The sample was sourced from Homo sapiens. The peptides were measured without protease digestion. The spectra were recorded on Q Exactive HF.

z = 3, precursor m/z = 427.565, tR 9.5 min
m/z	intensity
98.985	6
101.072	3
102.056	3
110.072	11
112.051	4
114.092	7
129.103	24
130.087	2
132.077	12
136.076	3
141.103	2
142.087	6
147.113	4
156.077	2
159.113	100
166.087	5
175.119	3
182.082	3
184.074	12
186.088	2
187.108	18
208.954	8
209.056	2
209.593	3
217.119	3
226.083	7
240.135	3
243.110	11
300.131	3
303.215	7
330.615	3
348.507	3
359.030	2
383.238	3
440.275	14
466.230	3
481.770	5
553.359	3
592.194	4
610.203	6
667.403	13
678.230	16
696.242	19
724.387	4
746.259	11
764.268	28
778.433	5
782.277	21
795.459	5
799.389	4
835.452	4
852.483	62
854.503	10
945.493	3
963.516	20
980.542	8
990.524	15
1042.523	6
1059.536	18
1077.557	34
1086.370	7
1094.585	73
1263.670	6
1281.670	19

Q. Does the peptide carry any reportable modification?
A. No, there is none to report.

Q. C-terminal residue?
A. Lysine [K].

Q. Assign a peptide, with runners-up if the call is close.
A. SVNQGQNIHRK 99%

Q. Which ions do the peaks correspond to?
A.
101.072: Q immonium
110.072: H immonium
129.103: y(1)-H2O
130.087: y(1)-NH3
147.113: y(1)
159.113: a(2)
186.088: QG internal
187.108: b(2)
243.110: NQ internal
300.131: NQG internal
303.215: y(2)
440.275: y(3)
553.359: y(4)
667.403: y(5)
778.433: y(6)-NH3
795.459: y(6)
835.452: y(7)-NH3
852.483: y(7)
963.516: y(8)-NH3
980.542: y(8)
1077.557: y(9)-NH3
1094.585: y(9)